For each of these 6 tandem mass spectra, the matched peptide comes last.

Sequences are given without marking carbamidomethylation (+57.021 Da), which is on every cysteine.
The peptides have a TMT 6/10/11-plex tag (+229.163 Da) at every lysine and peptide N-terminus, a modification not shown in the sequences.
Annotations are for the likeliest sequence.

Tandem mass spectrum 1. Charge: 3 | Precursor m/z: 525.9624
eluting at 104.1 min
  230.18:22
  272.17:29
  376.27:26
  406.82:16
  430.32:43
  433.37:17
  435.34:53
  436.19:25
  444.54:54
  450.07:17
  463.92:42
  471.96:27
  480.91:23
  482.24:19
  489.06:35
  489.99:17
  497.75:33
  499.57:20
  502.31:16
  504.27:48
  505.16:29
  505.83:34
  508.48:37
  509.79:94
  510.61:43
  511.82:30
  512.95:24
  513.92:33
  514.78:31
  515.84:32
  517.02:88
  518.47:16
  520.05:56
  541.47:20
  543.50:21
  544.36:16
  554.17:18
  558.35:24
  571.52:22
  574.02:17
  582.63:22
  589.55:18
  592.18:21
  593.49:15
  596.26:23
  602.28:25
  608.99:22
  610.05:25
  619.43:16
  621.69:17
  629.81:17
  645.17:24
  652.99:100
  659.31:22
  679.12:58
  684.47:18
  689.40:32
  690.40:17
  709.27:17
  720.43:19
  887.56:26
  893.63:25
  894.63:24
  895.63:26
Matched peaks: b11 2+ = 652.99; b8 2+ = 509.79; precursor-H2O 3+ = 520.05; b7 2+ = 444.54; b7-H2O 2+ = 435.34; b2 or y4 = 430.32; y6 = 689.40; y2 = 272.17; b7 = 887.56; b10 2+ = 602.28; y5 = 558.35; b3 = 543.50; y6 13C = 690.40; y11 2+ or b9 2+ = 574.02; b10-H2O 2+ = 593.49
Shortlist:
1. TVLSGSIMQGTPR: 0.90
Explained intensity: 32%
From protein: Nuclear receptor corepressor 1 (NCOR1, O75376)
Neutral mass: 1574.865 Da
Residues whose order the peaks leave open: T1-L3, S4-I7, Q9-G10, P12-R13

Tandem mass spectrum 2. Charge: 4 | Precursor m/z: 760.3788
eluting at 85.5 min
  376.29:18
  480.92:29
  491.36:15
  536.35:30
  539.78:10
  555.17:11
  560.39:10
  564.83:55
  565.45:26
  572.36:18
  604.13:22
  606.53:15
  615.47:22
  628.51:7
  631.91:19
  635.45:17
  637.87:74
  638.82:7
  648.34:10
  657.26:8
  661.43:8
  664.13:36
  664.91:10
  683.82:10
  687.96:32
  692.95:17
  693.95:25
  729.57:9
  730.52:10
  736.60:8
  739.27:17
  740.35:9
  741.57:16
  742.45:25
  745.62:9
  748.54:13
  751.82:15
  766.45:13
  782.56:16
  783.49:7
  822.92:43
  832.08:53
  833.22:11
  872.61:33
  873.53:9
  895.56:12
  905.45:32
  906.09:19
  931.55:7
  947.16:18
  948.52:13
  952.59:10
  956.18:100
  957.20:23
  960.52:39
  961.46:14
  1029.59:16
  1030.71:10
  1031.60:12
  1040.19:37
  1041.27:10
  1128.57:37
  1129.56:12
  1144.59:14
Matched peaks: b14 2+ = 956.18; y11 2+ = 564.83; b12 2+ = 832.08; b12-H2O 2+ = 822.92; y9 = 960.52; y11 = 1128.57; b16 2+ = 1040.19; b13 2+ = 905.45; y9 2+ = 480.92; y12 2+ = 615.47; b14-H2O 2+ = 947.16; b11 2+ = 782.56; y9 13C = 961.46; y10 = 1031.60; y11 13C = 1129.56; b6 2+ = 539.78; y6 = 661.43; b2-NH3 = 657.26
Shortlist:
1. SKETSSPGTDDVFTPAPSDSPSSQR: 0.90
Explained intensity: 41%
From protein: Sodium/hydrogen exchanger 1 (SLC9A1, P19634)
Neutral mass: 3037.486 Da
Residues whose order the peaks leave open: S1-S6, P7-D11, P17-D19, S20-R25

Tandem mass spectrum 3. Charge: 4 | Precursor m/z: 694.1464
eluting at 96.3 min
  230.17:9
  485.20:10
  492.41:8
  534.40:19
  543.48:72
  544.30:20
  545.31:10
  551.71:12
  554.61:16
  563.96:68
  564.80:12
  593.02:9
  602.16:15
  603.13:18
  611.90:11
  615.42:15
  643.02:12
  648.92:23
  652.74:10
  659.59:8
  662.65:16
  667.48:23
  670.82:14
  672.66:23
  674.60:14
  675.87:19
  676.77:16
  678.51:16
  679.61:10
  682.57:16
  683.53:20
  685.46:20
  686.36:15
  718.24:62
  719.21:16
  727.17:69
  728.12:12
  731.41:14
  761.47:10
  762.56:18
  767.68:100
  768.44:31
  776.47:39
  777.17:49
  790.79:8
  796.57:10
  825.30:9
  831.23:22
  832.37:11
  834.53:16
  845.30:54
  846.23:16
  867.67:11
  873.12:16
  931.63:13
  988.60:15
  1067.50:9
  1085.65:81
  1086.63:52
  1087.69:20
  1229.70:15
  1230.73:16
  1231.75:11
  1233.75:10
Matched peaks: b11-H2O 2+ = 767.68; y10 = 1085.65; y10 2+ = 543.48; b10 2+ = 727.17; b12 3+ = 563.96; b12 2+ = 845.30; y10 13C = 1086.63; b11 2+ = 776.47; b15 3+ = 648.92; b9 2+ or b2-NH3 = 683.53; b2-H2O = 682.57; y9 = 988.60; b8 2+ = 602.16; y6 = 731.41; y8 = 931.63; y11 2+ = 611.90; y10-H2O = 1067.50
Shortlist:
1. LKGSGVTTYSVHPGTVQSELVR: 0.99
Explained intensity: 47%
From protein: Retinol dehydrogenase 11 (RDH11, Q8TC12)
Neutral mass: 2772.556 Da
Residues whose order the peaks leave open: L1-T8, Y9-S10, Q17-R22

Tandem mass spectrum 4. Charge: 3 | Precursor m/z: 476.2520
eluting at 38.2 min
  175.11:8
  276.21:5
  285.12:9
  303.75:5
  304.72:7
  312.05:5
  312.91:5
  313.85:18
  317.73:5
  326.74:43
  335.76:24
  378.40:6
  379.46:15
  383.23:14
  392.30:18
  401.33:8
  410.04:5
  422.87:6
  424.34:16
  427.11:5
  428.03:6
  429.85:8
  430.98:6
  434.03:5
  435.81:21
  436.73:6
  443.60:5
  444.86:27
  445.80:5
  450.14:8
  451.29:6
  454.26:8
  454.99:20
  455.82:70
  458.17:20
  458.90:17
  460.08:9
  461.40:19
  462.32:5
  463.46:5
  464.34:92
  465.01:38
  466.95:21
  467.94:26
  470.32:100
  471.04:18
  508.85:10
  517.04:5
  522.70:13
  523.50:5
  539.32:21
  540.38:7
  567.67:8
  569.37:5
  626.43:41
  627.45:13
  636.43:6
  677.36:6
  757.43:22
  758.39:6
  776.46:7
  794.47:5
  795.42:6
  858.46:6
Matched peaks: precursor-H2O 3+ = 470.32; y4-H2O or b7-H2O 2+ = 464.34; y6 = 626.43; b6 2+ = 444.86; b4 2+ = 335.76; y7 = 757.43; b6-H2O 2+ = 435.81; y5 = 539.32; b5-H2O 2+ = 392.30; y6 2+ = 313.85; y7 2+ = 379.46; y3 = 383.23; b8 2+ = 522.70; y6 13C = 627.45; b3 2+ = 285.12; b5 2+ = 401.33; y8 2+ = 429.85; y1 = 175.11; y5 13C = 540.38; y7 13C = 758.39; y8 = 858.46; b3 = 569.37
Shortlist:
1. THTTMSGVAHR: 0.99
Explained intensity: 50%
From protein: Propionyl-CoA carboxylase beta chain, mitochondrial (PCCB, P05166)
Neutral mass: 1425.734 Da
Residues whose order the peaks leave open: T1-T3, G7-V8, A9-H10

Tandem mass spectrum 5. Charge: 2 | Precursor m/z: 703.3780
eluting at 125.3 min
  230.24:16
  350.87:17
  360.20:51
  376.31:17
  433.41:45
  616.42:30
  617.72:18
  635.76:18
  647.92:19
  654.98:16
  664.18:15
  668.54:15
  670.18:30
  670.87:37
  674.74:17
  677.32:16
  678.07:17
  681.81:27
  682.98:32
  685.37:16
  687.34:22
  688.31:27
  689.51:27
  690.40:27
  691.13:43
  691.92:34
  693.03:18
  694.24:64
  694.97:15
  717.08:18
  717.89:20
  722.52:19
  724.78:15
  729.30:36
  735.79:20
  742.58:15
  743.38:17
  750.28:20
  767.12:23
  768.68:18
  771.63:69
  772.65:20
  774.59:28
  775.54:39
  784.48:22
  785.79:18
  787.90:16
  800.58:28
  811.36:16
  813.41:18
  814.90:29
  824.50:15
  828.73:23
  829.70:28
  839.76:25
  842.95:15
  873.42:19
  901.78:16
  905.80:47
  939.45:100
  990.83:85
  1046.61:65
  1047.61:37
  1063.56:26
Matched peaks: b7 = 1046.61; precursor-H2O 2+ = 694.24; y4 = 360.20; b7 13C = 1047.61; b3 = 616.42; b5 = 800.58; y10 = 1063.56; y7 = 677.32
Shortlist:
1. ICILAMDGAGR: 0.90
Explained intensity: 18%
From protein: Inhibitor of Bruton tyrosine kinase (IBTK, Q9P2D0)
Neutral mass: 1404.741 Da
Residues whose order the peaks leave open: C2-I3, M6-D7, G8-R11

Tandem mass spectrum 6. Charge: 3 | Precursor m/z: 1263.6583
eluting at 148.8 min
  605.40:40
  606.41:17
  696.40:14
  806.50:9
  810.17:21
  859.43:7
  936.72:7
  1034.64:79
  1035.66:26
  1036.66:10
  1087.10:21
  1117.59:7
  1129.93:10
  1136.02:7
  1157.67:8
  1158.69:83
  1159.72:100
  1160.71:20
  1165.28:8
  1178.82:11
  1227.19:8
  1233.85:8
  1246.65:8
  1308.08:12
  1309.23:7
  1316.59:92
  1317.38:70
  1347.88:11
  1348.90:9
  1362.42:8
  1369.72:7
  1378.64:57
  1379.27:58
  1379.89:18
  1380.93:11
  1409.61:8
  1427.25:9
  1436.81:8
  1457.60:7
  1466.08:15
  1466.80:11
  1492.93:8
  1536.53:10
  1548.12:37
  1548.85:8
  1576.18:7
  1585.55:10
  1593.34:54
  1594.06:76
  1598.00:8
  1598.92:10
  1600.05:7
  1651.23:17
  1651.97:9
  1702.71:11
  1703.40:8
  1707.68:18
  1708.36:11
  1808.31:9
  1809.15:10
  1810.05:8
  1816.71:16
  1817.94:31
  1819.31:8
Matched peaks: b21 2+ = 1316.59; y9 = 1158.69; b7 = 1034.64; y23 2+ = 1378.64; b3 = 605.40; b7 13C = 1035.66; b3 13C = 606.41; b23 2+ = 1466.08; y6 = 696.40; b19 2+ = 1178.82; b10 = 1347.88; b5 = 806.50; b10 13C = 1348.90; b29 2+ = 1808.31; b22 2+ = 1409.61; b8-H2O = 1117.59; y7 = 859.43
Shortlist:
1. FLDNSLDTVLNRPPGFLQVCDWLYPLVPDR: 0.90
Explained intensity: 37%
From protein: Spartin (SPART, Q8N0X7)
Neutral mass: 3787.953 Da
Residues whose order the peaks leave open: F1-D3, N4-S5, L6-D7, T8-L10, N11-V19, C20-D21, P25-D29

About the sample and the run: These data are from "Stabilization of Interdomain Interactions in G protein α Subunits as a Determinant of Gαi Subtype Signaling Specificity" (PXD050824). The sample was prepared from Homo sapiens. Proximity-labeling proteomics compared the interaction partners of the closely related G protein subunits Gαi1 and Gαi2 to explain why Gαi1 engages targets such as PDZ-RhoGEF more strongly. Labeled proteins were digested on bead, multiplexed with TMT 11-plex and fractionated, so each run mixes all conditions. Protein cleavage by trypsin. Spectra were acquired by CID fragmentation; the instrument was Orbitrap Fusion. Fragments were measured at unit resolution, so match them within 0.5 m/z.